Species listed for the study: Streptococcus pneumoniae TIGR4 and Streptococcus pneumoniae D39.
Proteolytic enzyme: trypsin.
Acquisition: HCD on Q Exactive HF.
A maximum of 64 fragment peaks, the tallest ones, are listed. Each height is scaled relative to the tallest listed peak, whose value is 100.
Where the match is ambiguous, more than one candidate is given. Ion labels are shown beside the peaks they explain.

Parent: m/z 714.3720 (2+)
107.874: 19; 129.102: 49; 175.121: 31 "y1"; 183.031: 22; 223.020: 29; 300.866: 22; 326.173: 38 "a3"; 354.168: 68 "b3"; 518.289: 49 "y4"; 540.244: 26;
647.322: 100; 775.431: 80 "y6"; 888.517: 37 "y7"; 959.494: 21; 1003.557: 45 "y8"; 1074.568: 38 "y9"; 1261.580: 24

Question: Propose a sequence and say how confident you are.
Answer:
* (pyro)-QEIADLKEELTR [confident, 99%]

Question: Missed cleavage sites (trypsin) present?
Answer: Yes, 1: after K7.

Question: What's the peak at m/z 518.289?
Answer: The ion y4 accounts for m/z 518.289: the last 4 residues (ELTR), charge 1+.